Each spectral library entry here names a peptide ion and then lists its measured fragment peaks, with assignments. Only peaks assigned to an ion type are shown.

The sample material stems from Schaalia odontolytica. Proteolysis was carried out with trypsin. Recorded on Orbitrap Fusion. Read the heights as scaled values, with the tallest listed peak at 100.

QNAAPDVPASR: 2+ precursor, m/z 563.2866
    {175.119, 1} <y1>
    {186.087, 2} <internal NA>
    {213.087, 2} <internal PD>
    {225.098, 3} <b2-H2O>
    {226.082, 5} <b2-NH3>
    {243.108, 5} <b2>
    {296.135, 3} <b3-H2O>
    {297.119, 16} <b3-NH3>
    {312.155, 1} <internal PDV>
    {314.145, 7} <b3>
    {367.172, 7} <b4-H2O>
    {368.155, 4} <b4-NH3>
    {385.182, 2} <b4>
    {413.214, 2} <y4-NH3>
    {430.240, 17} <y4>
    {529.309, 33} <y5>
    {554.774, 2} <parent-NH3++>
    {579.251, 2} <b6-H2O>
    {644.336, 6} <y6>
    {724.364, 2} <y7-NH3>
    {741.389, 100} <y7>
    {812.426, 23} <y8>
    {883.463, 20} <y9>
    {997.504, 4} <y10>
ID confidence: 0.99